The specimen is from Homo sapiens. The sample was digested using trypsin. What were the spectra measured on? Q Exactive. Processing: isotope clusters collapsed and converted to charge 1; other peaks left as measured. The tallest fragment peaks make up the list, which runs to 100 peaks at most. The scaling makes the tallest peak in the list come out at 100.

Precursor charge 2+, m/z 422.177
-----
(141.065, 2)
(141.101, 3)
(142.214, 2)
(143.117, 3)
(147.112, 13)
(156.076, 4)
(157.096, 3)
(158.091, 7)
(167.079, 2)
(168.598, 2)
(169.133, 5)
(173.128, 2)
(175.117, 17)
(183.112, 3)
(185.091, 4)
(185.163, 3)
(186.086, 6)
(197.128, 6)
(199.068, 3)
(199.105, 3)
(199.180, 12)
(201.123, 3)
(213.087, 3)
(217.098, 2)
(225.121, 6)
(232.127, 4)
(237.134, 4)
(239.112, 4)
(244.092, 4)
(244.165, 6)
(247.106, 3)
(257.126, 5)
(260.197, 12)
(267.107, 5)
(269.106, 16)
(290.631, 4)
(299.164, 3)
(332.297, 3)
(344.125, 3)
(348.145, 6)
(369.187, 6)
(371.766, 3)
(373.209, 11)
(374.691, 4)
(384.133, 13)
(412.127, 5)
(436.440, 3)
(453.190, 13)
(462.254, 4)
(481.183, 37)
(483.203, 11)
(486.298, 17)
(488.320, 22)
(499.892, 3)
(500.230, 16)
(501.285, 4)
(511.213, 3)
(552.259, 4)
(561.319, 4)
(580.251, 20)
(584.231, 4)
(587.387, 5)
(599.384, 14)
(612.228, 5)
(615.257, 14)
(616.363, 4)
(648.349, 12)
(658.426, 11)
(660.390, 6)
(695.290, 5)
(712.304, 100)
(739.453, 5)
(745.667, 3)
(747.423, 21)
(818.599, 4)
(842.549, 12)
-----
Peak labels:
  232.127 y2
  369.187 y3
  500.230 y4
  615.257 y5
  712.304 y6
  344.125 b3
  612.228 b5
  483.203 y4-NH3
  695.290 y6-NH3
  348.145 y6-NH3++
  584.231 a5
  384.133 int DMH
  481.183 int PDMH
  580.251 int PDMHV
Suggested sequence: MPDMHVN
Probability correct: 0.98
Elemental formula: C34H54N10O11S2
Backbone bonds with an ion: 5 of 6
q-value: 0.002
Source protein: Neuroblast differentiation-associated protein AHNAK (AHNAK, Q09666)
Residues: 3283-3289
Taxon: Homo sapiens
Neutral mass: 842.339 Da